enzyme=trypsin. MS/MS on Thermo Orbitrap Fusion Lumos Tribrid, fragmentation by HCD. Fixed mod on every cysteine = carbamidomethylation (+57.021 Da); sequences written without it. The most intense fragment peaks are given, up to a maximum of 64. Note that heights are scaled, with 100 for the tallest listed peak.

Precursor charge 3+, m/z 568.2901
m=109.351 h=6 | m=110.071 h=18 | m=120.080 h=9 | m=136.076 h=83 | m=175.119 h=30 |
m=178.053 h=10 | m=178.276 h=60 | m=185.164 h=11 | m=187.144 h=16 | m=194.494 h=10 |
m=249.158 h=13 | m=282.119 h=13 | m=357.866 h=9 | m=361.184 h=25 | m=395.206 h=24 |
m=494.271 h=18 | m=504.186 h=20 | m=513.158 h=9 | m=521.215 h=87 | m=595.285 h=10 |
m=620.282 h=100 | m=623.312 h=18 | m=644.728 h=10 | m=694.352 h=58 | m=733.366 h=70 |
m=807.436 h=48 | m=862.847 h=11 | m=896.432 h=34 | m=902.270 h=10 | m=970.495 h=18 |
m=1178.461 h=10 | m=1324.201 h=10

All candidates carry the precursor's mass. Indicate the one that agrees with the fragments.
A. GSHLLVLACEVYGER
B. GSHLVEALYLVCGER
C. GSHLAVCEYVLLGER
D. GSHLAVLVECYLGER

It is B, GSHLVEALYLVCGER. Matched b and y fragment ions: 5 for A, 13 for B, 4 for C and 4 for D.

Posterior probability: 0.99
Ion assignments:
| m/z | ion |
|---|---|
| 620.28 | y5 |
| 521.22 | y4 |
| 136.08 | immonium Y |
| 733.37 | y6 |
| 694.35 | b7 |
| 807.44 | b8 |
| 896.43 | y7 |
| 175.12 | y1 |
| 361.18 | y3 |
| 395.21 | b4 |
| 504.19 | y4-NH3 |
| 970.50 | b9 |
| 494.27 | b5 |
| 110.07 | immonium H |
| 623.31 | b6 |
| 282.12 | b3 |